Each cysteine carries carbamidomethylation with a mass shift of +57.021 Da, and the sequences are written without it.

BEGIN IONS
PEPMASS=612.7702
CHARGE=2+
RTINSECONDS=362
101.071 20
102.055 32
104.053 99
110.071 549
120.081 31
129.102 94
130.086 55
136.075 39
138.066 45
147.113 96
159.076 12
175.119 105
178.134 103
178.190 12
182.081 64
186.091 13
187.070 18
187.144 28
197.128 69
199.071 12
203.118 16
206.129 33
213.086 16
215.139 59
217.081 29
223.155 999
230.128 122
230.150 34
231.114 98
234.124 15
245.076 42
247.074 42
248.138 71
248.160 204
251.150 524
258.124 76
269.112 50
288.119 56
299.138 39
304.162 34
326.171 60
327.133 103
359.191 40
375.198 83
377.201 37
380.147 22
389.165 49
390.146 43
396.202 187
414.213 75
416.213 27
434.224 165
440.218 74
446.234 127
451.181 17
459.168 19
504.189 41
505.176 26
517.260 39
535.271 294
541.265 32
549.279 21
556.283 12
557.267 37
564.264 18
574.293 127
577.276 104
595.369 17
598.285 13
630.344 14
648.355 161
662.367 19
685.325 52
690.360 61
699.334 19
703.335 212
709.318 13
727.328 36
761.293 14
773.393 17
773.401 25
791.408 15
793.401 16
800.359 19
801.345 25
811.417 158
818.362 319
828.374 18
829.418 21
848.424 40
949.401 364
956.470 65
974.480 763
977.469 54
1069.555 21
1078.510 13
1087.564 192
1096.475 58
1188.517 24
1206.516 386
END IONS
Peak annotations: 175.119 [y1+ +R]; 304.162 [y2+ +E]; 375.198 [y3+ +A]; 446.234 [y4+ +A]; 574.293 [y5+ +Q]; 703.335 [y6+ +E]; 818.362 [y7+ +D]; 949.401 [y8+ +M]; 1096.475 [y9+ +F]; 556.283 [y5-H2O+]; 557.267 [y5-NH3+]; 685.325 [y6-H2O+]; 800.359 [y7-H2O+]; 258.124 [b2-H2O+]; 389.165 [b3-H2O+]; 390.146 [b3-NH3+]; 504.189 [b4-H2O+]; 505.176 [b4-NH3+]; 761.293 [b6-H2O+]; 101.071 [a1+]; 248.138 [a2+]; 102.055 [imm(E)]; 104.053 [imm(M)]; 120.081 [imm(F)]
Peptide call: QFMDEQAAER
Confidence in the match: 99%
Mods: none
Theoretical neutral mass: 1223.5241 Da
Error: +1.4 ppm
Share of listed intensity explained: 22%
Cleavages seen: 9 of 9
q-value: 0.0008
Stretches of unproven order: none

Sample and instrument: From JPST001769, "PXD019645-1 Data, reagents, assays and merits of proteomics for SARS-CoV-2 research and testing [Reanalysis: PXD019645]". Digestion of the proteins employed trypsin. The instrument was Orbitrap Fusion Lumos.